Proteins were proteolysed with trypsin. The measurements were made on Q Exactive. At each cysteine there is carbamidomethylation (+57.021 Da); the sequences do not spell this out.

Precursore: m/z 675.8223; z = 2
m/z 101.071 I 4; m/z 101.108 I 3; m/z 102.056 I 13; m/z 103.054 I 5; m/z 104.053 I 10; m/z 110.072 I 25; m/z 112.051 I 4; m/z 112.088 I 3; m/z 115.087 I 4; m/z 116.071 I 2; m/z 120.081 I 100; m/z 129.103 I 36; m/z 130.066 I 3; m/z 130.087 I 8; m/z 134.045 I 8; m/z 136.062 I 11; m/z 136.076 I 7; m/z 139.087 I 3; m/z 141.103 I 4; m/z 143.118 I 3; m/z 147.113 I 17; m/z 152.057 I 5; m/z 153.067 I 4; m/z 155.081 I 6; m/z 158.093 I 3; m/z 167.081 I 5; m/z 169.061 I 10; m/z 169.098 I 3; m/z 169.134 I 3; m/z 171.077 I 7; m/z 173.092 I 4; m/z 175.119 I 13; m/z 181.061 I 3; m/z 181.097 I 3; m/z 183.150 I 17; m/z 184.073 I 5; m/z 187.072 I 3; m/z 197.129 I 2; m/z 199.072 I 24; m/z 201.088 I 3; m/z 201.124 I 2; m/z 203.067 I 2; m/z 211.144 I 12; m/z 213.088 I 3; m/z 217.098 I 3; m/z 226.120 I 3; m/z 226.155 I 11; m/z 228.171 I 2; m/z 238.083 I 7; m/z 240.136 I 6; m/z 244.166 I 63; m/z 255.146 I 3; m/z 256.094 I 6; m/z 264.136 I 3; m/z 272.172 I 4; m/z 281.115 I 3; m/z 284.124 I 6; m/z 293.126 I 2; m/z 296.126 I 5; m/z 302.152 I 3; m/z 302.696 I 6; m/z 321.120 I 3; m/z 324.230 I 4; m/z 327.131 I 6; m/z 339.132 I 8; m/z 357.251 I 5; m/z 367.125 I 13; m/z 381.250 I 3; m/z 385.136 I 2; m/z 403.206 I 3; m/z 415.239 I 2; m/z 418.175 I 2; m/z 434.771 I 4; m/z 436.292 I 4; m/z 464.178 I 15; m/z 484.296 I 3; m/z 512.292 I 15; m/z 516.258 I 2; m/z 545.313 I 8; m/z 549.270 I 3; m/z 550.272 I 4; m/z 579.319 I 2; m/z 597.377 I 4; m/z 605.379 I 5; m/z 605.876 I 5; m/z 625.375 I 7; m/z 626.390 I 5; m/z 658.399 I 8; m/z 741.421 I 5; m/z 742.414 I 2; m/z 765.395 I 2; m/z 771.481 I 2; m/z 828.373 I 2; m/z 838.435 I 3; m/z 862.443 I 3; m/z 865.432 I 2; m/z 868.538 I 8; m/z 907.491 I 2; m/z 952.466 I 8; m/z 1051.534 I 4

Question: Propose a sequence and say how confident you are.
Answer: EGS[Phospho]EPLLGMIPK
Estimated confidence: confident, 99%
Close rivals: nothing close

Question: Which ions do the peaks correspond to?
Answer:
mz,ion
101.108,imm. K
102.056,a1
104.053,imm. M
129.103,y1-H2O
130.087,y1-NH3
147.113,y1
169.061,b2-H2O
187.072,b2
226.155,y2-H2O
244.166,y2
256.094,b3-H3PO4
302.152,int. LGM
324.230,int. PLL
357.251,y3
381.250,int. PLLG
385.136,b4-H3PO4
415.239,int. LLGM
434.771,y8++
512.292,int. PLLGM
545.313,y5
625.375,int. PLLGMI
658.399,y6
771.481,y7
868.538,y8

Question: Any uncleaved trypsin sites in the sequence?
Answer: There are none.

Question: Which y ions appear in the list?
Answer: y1, y2, y3, y5, y6, y7 and y8.

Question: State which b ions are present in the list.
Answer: b2.